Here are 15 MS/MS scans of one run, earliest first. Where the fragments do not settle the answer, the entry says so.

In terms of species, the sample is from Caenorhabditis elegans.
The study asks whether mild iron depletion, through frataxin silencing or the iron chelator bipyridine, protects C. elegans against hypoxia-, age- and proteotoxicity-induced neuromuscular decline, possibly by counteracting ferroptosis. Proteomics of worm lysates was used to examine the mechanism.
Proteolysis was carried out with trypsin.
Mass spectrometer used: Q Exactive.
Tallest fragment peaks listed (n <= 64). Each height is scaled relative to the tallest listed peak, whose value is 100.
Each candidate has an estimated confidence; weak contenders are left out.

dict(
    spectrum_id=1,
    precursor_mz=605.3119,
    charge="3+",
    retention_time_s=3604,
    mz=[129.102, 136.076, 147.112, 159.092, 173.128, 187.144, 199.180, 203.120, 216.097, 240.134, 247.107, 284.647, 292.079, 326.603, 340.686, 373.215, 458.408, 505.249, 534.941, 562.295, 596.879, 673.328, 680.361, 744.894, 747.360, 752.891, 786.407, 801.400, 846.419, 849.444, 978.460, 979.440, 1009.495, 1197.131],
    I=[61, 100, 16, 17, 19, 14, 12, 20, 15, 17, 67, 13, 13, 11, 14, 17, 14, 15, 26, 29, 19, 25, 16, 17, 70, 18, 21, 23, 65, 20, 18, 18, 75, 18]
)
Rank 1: QYQSAILYVNDDQKK picked at isotope +1 [0.90]
Organism: Caenorhabditis elegans
Precursor neutral mass: 1812.914 Da (M+1 peak)
Ion assignments:
y1 147.11
y6 747.36
y8 1009.50
y8++ 505.25
y1-H2O 129.10
b6-H2O 673.33
b7-H2O 786.41
int(QS) 216.10
Y immonium 136.08

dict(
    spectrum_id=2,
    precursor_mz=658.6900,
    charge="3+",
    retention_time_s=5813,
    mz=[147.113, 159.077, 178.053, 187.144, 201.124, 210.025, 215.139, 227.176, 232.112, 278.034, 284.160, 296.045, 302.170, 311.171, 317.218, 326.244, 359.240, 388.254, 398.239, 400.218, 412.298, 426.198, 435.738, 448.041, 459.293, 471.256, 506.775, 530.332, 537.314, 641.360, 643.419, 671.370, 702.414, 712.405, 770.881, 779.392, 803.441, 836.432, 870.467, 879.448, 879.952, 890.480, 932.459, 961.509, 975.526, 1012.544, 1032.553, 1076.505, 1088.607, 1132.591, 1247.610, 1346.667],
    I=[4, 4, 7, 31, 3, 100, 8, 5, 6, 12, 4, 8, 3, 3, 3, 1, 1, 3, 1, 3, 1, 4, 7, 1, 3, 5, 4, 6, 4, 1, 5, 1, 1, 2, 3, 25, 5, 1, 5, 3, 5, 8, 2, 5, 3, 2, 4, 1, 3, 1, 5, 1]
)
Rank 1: SAIDKGVQAAAASC(cam)LAAAAVK picked at isotope +1 [0.99]
Organism: Caenorhabditis elegans
Precursor neutral mass: 1973.048 Da (M+1 peak)
Ion assignments:
y1 147.11
y3 317.22
y4 388.25
y5 459.29
y6 530.33
y7 643.42
y8 803.44
y9 890.48
y10 961.51
y11 1032.55
b2 159.08
b7 671.37
b8++ 400.22
b9 870.47
b9++ 435.74
b10++ 471.26
b11 1012.54
b11++ 506.78

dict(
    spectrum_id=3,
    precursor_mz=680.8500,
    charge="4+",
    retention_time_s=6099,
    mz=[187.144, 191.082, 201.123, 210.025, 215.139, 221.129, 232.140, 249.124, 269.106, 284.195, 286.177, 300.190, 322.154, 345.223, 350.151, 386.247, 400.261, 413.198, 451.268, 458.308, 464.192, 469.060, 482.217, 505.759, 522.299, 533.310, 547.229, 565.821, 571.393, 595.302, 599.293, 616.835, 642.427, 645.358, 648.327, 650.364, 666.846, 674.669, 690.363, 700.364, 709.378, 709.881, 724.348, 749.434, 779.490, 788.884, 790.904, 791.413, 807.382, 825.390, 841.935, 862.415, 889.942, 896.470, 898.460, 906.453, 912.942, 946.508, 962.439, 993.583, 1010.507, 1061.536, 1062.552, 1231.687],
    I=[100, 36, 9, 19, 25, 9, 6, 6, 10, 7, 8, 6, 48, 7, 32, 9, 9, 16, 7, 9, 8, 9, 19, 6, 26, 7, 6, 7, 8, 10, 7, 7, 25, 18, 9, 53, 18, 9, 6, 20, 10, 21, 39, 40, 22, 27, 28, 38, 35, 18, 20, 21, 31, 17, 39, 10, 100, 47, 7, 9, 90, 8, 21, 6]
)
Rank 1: HMVNLETVNTYEGTHDVHALILGR picked at isotope +1 [0.98]
Organism: Caenorhabditis elegans
Precursor neutral mass: 2719.371 Da (M+1 peak)
Ion assignments:
y2 232.14
y3 345.22
y4 458.31
y5 571.39
y6 642.43
y7 779.49
y9 993.58
y10++ 565.82
y11 1231.69
y13++ 709.38
y14++ 790.90
y16++ 898.46
b2 269.11
b4 482.22
b5 595.30
b6 724.35
b7 825.39
b7++ 413.20
y13-H2O++ 700.36
y16-NH3++ 889.94
b7-H2O 807.38
b8-H2O 906.45
b17-NH3++ 962.44
int(ILG) 284.20
y13++ 13C 709.88
y14++ 13C 791.41

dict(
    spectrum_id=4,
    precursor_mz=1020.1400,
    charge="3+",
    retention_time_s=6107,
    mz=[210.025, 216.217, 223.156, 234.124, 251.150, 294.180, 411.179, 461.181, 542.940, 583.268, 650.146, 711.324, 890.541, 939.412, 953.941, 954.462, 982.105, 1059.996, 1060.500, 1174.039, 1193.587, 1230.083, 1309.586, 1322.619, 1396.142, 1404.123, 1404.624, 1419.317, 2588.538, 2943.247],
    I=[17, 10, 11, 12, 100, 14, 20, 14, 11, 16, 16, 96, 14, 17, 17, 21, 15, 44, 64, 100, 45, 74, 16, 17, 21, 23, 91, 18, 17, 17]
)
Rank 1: LHC(cam)TAQPMPDGLADDIEGGTVNARDEFK picked at isotope +1 [0.90]
Organism: Caenorhabditis elegans
Precursor neutral mass: 3057.398 Da (M+1 peak)
Ion assignments:
y2 294.18
y11 1193.59
y12 1322.62
y20++ 1060.00
y22++ 1174.04
y26++ 1404.12
y27+++ 982.11
b2 251.15
b3 411.18
b5 583.27
b6 711.32
b8 939.41
b25-NH3++ 1309.59
a2 223.16
int(C(cam)TAQ) 461.18
y20++ 13C 1060.50
y26++ 13C 1404.62

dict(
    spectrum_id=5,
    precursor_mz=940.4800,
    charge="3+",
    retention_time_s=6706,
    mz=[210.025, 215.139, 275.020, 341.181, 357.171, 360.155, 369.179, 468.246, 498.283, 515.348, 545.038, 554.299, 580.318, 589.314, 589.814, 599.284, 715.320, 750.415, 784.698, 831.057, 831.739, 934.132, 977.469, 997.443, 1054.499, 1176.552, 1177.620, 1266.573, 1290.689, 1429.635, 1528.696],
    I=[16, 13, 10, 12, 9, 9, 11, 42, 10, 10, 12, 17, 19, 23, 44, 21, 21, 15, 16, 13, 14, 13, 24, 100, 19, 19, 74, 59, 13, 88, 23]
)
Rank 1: LTLHDVAIDQALVYSSDSNC(cam)AELKR picked at isotope +1 [0.90]
Organism: Caenorhabditis elegans
Precursor neutral mass: 2818.418 Da (M+1 peak)
Ion assignments:
y11 1266.57
y12 1429.64
y12++ 715.32
y13 1528.70
b2 215.14
b7 750.42
b11 1177.62
b11++ 589.31
precursor-H2O+++ 934.13
b11++ 13C 589.81

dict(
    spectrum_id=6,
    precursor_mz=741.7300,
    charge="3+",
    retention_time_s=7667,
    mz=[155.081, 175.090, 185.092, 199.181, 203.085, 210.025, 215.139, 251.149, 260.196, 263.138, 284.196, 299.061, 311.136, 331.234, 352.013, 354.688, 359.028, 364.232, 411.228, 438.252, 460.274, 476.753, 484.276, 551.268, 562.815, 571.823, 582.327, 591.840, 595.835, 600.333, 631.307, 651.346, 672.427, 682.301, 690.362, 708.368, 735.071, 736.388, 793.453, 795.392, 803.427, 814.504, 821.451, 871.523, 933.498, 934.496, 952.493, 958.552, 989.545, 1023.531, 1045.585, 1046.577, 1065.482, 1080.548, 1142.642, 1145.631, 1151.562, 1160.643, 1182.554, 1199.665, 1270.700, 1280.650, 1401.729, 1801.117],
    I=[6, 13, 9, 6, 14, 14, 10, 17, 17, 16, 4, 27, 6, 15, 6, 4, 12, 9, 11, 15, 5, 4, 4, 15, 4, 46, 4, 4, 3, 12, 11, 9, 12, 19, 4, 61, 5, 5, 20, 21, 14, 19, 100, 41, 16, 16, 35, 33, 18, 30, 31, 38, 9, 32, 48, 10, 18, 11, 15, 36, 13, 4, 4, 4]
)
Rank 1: HLIGTEGIMAGPSSGAAVLEAIK picked at isotope +1 [0.99]
Organism: Caenorhabditis elegans
Precursor neutral mass: 2222.168 Da (M+1 peak)
Ion assignments:
y2 260.20
y3 331.23
y4 460.27
y6 672.43
y8 814.50
y9 871.52
y10 958.55
y11 1045.59
y12 1142.64
y12++ 571.82
y13 1199.67
y13++ 600.33
y14 1270.70
y15 1401.73
b2 251.15
b3 364.23
b6 651.35
b7 708.37
b7++ 354.69
b8 821.45
b8++ 411.23
b9 952.49
b9++ 476.75
b10 1023.53
b11 1080.55
y12-H2O++ 562.82
b7-H2O 690.36
a8 793.45
int(GP) 155.08
int(MA-CO) 175.09
int(PS) 185.09
int(MA) 203.09
int(LIG) 284.20

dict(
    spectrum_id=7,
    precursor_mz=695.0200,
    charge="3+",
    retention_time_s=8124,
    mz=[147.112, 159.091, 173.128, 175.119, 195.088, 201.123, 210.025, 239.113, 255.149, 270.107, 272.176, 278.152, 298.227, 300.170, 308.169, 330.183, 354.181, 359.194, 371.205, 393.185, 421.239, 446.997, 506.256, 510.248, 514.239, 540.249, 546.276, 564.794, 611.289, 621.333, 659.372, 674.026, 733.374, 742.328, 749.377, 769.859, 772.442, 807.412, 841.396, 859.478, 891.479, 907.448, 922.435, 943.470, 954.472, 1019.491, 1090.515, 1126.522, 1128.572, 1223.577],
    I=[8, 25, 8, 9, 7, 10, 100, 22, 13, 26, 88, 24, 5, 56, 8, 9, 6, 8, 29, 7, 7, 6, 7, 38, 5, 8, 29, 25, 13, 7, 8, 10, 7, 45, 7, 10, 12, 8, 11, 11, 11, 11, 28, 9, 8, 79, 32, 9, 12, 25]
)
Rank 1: THIGHLLSPGDLVMAFDMK picked at isotope +1 [0.99]
Organism: Caenorhabditis elegans
Precursor neutral mass: 2082.038 Da (M+1 peak)
Ion assignments:
y1 147.11
y2 278.15
y3 393.19
y4 540.25
y5 611.29
y6 742.33
y7 841.40
y8 954.47
y10 1126.52
y11 1223.58
b2 239.11
b5 546.28
b6 659.37
b6++ 330.18
b7 772.44
b8 859.48
b11 1128.57
b11++ 564.79
b12++ 621.33
b8-H2O++ 421.24
int(PGD) 270.11
int(HIG) 308.17

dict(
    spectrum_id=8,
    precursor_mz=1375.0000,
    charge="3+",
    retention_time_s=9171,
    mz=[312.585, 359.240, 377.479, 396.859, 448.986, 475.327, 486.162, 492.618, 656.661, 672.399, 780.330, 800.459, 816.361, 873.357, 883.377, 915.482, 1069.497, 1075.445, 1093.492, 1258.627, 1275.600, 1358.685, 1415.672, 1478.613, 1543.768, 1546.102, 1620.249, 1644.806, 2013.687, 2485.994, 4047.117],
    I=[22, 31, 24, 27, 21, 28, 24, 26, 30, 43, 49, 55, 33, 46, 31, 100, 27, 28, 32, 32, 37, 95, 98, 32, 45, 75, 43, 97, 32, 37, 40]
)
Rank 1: LMQDYDVN(deam)ISIPKDNSSEDITVTGQTENVDQALEALR [0.50]; or LMQDYDVNISIPKDNSSEDITVTGQTENVDQALEALR picked at isotope +1 [0.25]; or LMQ(deam)DYDVNISIPKDNSSEDITVTGQTENVDQALEALR [0.10]
Either deamidation, or the instrument picked a heavier isotope.
Organism: Caenorhabditis elegans
Precursor neutral mass: 4121.978 Da
Ion assignments (best match):
y3 359.24
y6 672.40
y7 800.46
y8 915.48
y12 1358.69
y14 1543.77
y15 1644.81
y26++ 1415.67
b9 1093.49
b11-H2O 1275.60

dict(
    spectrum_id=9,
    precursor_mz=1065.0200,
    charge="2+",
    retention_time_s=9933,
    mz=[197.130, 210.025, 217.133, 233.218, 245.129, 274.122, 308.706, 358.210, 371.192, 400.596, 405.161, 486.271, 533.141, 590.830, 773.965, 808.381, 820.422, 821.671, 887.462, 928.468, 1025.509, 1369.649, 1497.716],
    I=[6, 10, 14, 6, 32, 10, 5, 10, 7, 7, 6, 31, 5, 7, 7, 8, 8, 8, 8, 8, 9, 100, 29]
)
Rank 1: IC(cam)PFIQPSTLYGMMSQVR picked at isotope +1 [0.60]
Precursor neutral mass: 2128.025 Da (M+1 peak)
Ion assignments:
y7 808.38
y12 1369.65
y13 1497.72
b2 274.12
int(PF-CO) 217.13
int(PF) 245.13
int(PFI) 358.21
int(C(cam)PF) 405.16
int(PFIQ) 486.27

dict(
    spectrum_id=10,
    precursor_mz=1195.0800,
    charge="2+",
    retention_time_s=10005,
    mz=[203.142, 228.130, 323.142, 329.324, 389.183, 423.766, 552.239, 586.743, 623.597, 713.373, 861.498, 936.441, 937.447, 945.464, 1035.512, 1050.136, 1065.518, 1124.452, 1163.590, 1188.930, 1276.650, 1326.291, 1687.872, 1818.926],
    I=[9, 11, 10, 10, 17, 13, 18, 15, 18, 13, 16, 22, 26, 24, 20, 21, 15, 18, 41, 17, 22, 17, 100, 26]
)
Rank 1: TFSAYMPSQVLQVGELMTTER picked at isotope +1 [0.90]
Organism: Caenorhabditis elegans
Precursor neutral mass: 2388.145 Da (M+1 peak)
Ion assignments:
y8 936.44
y9 1035.51
y10 1163.59
y11 1276.65
y15 1687.87
y16 1818.93
b4-H2O 389.18
b5-H2O 552.24
y8 13C 937.45

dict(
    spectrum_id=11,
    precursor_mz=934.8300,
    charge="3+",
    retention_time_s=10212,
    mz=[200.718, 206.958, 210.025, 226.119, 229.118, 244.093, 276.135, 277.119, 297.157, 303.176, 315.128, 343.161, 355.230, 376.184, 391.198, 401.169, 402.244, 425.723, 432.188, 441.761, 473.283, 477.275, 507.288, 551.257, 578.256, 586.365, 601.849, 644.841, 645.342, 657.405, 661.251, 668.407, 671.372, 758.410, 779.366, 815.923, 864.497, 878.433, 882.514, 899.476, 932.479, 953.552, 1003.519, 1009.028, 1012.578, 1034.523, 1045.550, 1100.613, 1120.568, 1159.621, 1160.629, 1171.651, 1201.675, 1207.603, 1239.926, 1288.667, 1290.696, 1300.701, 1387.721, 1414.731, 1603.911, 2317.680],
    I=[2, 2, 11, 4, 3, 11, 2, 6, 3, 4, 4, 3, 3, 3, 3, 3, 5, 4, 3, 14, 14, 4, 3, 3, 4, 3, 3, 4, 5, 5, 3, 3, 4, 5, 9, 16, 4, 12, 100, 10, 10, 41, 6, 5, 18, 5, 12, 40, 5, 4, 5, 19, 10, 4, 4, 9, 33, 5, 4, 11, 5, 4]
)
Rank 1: SGLKIGDIDIFEVNEAFAPQALAVQR picked at isotope +1 [0.99]
Organism: Caenorhabditis elegans
Precursor neutral mass: 2801.468 Da (M+1 peak)
Ion assignments:
y2 303.18
y3 402.24
y4 473.28
y5 586.37
y6 657.41
y8 882.51
y8++ 441.76
y9 953.55
y9++ 477.28
y10 1100.61
y11 1171.65
y12 1300.70
y13 1414.73
b7 671.37
b9 899.48
b10 1012.58
b11 1159.62
b12 1288.67
b12++ 644.84
b13 1387.72
b15++ 815.92
b19++ 1009.03
int(PQ) 226.12
int(DI) 229.12
int(NE) 244.09
int(FE) 277.12
int(APQ) 297.16
int(NEA) 315.13
int(EVN) 343.16
int(ALAV) 355.23
int(DIF) 376.18
b12++ 13C 645.34
b11 13C 1160.63

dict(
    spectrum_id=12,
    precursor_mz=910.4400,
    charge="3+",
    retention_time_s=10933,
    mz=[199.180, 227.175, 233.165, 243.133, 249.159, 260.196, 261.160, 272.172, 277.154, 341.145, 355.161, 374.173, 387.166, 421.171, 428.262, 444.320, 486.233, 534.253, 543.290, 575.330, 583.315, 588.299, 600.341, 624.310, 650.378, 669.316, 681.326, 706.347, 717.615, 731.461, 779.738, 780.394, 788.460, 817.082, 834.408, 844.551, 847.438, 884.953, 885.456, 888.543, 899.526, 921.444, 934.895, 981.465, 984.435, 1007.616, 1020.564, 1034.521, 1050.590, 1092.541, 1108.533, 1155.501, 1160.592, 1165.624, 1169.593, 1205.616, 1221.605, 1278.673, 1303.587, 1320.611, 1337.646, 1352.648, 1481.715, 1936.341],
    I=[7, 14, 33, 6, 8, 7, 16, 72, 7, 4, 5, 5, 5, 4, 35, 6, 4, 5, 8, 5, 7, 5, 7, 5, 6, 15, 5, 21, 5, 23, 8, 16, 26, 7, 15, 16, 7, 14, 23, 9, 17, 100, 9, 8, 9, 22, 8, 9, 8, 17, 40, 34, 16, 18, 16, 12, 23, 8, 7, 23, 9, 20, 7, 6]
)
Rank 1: LYEQFVESIDAIDNGISQYDGVPR picked at isotope +1 [0.95]
Organism: Caenorhabditis elegans
Precursor neutral mass: 2728.298 Da (M+1 peak)
Ion assignments:
y2 272.17
y4 428.26
y5 543.29
y6 706.35
y7 834.41
y8 921.44
y9 1034.52
y12 1320.61
b2 277.15
b4 534.25
b5 681.33
b6 780.39
y12-NH3 1303.59
b9-NH3 1092.54
a2 249.16
int(YEQ) 421.17

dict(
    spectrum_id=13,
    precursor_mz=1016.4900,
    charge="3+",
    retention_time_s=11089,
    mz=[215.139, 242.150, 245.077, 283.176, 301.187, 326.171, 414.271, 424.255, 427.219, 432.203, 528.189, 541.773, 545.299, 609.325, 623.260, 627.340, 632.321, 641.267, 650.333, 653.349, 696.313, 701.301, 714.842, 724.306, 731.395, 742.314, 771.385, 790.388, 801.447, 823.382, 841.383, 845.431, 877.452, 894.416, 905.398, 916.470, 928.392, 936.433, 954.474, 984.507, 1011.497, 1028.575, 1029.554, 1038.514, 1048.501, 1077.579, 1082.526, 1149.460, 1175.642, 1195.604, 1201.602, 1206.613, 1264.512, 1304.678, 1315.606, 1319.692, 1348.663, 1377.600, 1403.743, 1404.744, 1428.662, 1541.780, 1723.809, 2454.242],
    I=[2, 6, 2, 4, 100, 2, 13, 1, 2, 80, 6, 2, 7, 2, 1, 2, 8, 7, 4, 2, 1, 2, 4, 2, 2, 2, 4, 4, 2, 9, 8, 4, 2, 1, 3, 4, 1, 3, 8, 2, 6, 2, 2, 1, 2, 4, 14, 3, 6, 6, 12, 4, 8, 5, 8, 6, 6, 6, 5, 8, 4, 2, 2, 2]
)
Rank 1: GSHMDITVLGALQC(cam)SQFGDLANWMIPGK picked at isotope +1 [0.90]; or GSHMDITVLGALQ(deam)C(cam)SQFGDLANWMIPGK [0.05]
Either deamidation, or the instrument picked a heavier isotope.
Organism: Caenorhabditis elegans
Precursor neutral mass: 3046.448 Da (M+1 peak)
Ion assignments (best match):
y3 301.19
y4 414.27
y6 731.40
y7 845.43
y8 916.47
y9 1029.55
y11 1201.60
y12 1348.66
y15 1723.81
b5 528.19
b6 641.27
b7 742.31
b8 841.38
b9 954.47
b10 1011.50
b11 1082.53
b11++ 541.77
b12 1195.60
y3-H2O 283.18
b6-H2O 623.26
b7-H2O 724.31
b8-H2O 823.38
int(IT) 215.14
int(LQ) 242.15

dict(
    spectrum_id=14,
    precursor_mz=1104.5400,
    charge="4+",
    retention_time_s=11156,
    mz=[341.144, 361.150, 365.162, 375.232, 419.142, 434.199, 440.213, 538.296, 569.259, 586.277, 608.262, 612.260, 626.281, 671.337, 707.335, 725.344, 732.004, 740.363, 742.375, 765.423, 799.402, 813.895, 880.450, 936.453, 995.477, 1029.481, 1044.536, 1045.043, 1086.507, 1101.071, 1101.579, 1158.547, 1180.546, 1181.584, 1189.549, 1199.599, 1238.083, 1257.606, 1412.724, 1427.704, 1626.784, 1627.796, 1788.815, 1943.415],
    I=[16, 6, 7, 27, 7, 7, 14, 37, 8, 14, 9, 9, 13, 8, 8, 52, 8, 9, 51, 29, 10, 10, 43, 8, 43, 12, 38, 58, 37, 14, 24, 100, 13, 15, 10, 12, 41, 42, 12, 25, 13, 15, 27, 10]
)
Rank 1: SAIENAGVPVLTMEQTEGLPDQVFVC(cam)NSGLVYDDQVYLSR picked at isotope +1 [0.45]; or SAIENAGVPVLTMEQTEGLPDQ(deam)VFVC(cam)NSGLVYDDQVYLSR [0.35]
Either deamidation, or the instrument picked a heavier isotope.
Precursor neutral mass: 4414.131 Da (M+1 peak)
Ion assignments (best match):
y3 375.23
y4 538.30
y6 765.42
y7 880.45
y8 995.48
y9 1158.55
y10 1257.61
y12 1427.70
y15 1788.82
b6 586.28
b8 742.38
b14 1412.72
y20-NH3++ 1180.55
b6-NH3 569.26
b7-NH3 626.28
b8-NH3 725.34
int(PDQ) 341.14
int(PDQV) 440.21
int(PVLTME) 671.34

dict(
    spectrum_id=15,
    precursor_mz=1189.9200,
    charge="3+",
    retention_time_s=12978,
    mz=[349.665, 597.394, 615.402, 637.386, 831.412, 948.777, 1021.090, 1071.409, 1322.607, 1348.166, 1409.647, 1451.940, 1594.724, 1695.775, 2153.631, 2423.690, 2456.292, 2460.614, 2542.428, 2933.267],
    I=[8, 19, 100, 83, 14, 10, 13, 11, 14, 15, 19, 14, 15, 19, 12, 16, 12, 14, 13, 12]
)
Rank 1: YDKNLAGEILQWVQNVTGQSFDTQGDADNLVK picked at isotope +1 [0.45]; or YDKN(deam)LAGEILQWVQNVTGQSFDTQGDADNLVK [0.05]
Either deamidation, or the instrument picked a heavier isotope.
Precursor neutral mass: 3566.738 Da (M+1 peak)
Ion assignments (best match):
y8 831.41
y12 1322.61
y13 1409.65
y15 1594.72
y16 1695.78